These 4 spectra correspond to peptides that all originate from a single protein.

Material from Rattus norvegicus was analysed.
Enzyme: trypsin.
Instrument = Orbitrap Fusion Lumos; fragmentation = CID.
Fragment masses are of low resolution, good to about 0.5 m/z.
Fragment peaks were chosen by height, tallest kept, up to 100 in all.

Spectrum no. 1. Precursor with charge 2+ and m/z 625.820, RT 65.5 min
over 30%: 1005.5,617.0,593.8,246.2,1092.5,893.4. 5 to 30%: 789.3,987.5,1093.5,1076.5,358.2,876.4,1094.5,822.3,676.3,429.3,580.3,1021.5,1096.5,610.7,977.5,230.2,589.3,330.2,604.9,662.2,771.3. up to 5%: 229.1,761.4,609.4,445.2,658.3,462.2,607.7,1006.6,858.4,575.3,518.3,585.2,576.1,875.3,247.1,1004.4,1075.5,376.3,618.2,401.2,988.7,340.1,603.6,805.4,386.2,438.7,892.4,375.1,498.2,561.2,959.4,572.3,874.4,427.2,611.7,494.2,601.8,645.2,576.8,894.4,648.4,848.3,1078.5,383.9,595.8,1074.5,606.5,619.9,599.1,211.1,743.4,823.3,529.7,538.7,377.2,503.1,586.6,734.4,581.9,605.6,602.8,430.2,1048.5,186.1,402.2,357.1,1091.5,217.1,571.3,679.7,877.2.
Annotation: y2 +AR at 246.2, y4 +SE at 462.2, y5 +I at 575.3, y6 +S at 662.2, y7 +C[Carbamidomethyl] at 822.3, y8 +A at 893.4, b1 +[TMT6plex]-Q at 358.2, b2 +A at 429.3, b3 +C[Carbamidomethyl] at 589.3, b4 +S at 676.3, b5 +I at 789.3, b6 +S at 876.4, b7 +E at 1005.5, b8 +A at 1076.5, y2-NH3 at 229.1, y4-NH3 at 445.2, y7-NH3 at 805.4, y8-H2O at 875.3, b4-H2O at 658.3, b5-H2O at 771.3, b6-H2O at 858.4, b7-H2O at 987.5, a1 at 330.2, a2 at 401.2, a5 at 761.4, a7 at 977.5, precursor-H2O 2+ at 617.0, b2 isotope at 430.2, y7 isotope at 823.3, b6 isotope at 877.2, y8 isotope at 894.4, b7 isotope at 1006.6
Likeliest peptide: [TMT6plex]-QAC[Carbamidomethyl]SISEAR (99%)

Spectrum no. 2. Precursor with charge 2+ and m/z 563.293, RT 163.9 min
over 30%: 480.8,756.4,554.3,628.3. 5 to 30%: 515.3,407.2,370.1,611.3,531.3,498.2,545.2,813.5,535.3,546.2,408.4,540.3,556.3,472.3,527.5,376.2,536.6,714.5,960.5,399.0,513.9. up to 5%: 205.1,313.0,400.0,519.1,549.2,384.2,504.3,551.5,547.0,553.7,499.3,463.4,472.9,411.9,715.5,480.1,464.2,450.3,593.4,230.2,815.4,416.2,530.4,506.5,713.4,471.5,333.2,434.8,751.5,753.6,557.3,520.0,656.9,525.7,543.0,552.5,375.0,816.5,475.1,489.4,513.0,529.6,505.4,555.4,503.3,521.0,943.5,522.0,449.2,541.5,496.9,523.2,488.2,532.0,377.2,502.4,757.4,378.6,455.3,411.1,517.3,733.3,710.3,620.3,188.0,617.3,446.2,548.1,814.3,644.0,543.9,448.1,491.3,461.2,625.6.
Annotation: y2 +M[Oxidation]F at 313.0, y3 +G at 370.1, y4 +Q at 498.2, y5 +L at 611.3, b2 +[TMT6plex]-DA at 416.2, b3 +V at 515.3, b4 +L at 628.3, b5 +Q at 756.4, b6 +G at 813.5, b7 +M[Oxidation] at 960.5, b7-NH3 at 943.5, precursor-H2O 2+ at 554.3, y4 isotope at 499.3, b5 isotope at 757.4
Likeliest peptide: [TMT6plex]-DAVLQGM[Oxidation]F (99%)

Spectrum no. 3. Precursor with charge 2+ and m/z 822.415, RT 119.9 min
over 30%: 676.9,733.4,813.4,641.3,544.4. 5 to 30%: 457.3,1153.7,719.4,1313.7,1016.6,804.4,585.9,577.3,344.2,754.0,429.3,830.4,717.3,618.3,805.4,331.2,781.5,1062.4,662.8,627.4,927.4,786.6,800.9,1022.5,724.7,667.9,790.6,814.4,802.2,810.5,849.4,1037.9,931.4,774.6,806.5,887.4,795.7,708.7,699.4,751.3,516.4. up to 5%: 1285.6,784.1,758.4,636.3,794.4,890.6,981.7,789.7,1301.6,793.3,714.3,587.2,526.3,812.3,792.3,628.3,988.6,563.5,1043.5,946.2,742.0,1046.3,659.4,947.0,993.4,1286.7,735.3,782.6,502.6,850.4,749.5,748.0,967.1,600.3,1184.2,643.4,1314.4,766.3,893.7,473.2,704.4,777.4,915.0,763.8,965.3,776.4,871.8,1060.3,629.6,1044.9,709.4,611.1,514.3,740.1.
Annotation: y5 at 628.3, y8 +LGE at 927.4, y12 at 1285.6, b4 at 618.3, b5 +V at 717.3, b6 +L at 830.4, b7 +G at 887.4, b8 +E at 1016.6, b9 +H at 1153.7, b9 2+ at 577.3, b10 2+ +Q at 641.3, b11 2+ +A at 676.9, b12 2+ +L at 733.4, y4-H2O at 473.2, b4-H2O at 600.3, b5-H2O at 699.4, a1 at 331.2, precursor-H2O 2+ at 813.4, y12 isotope at 1286.7
Likeliest peptide: [TMT6plex]-EATSVLGEHQALC[Carbamidomethyl] (99%)

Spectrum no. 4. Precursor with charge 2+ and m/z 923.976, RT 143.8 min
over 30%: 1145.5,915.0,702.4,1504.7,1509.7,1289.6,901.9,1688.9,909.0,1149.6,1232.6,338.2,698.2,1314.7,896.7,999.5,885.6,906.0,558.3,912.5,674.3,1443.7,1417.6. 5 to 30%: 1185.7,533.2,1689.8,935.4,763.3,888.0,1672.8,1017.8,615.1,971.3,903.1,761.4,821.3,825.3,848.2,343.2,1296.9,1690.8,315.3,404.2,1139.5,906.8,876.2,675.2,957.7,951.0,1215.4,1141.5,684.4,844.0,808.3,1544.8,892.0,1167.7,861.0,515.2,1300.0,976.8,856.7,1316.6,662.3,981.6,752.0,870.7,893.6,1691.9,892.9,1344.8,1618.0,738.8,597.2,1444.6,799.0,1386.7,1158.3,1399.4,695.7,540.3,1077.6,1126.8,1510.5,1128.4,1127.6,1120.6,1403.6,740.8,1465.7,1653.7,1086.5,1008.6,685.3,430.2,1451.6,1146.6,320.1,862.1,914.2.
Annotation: y3 +TQR at 404.2, y4 +E at 533.2, y5 +E at 662.3, y6 +W at 848.2, y7 +S at 935.4, y9 +PL at 1145.5, y10 +S at 1232.6, y11 +G at 1289.6, y12 +Q at 1417.6, y13 +S at 1504.7, b1 +[TMT6plex]-L at 343.2, b2 +S at 430.2, b3 +Q at 558.3, b5 +GS at 702.4, b7 +PL at 912.5, b8 +S at 999.5, b9 +W at 1185.7, b10 +E at 1314.7, b11 +E at 1443.7, b12 +T at 1544.8, b13 +Q at 1672.8, b3-H2O at 540.3, b5-H2O at 684.4, b8-H2O at 981.6, b9-H2O at 1167.7, a1 at 315.3, precursor-H2O 2+ at 915.0, y9 isotope at 1146.6, b11 isotope at 1444.6
Likeliest peptide: [TMT6plex]-LSQGSPLSWEETQR (99%)

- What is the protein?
  Glutamate--cysteine ligase catalytic subunit (Gclc, P19468).

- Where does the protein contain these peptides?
  LSQGSPLSWEETQR (4-17), EATSVLGEHQALC (130-142), QACSISEAR (255-263), DAVLQGMF (477-484).

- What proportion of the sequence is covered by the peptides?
  Out of 637 residues, 44; that is 7%.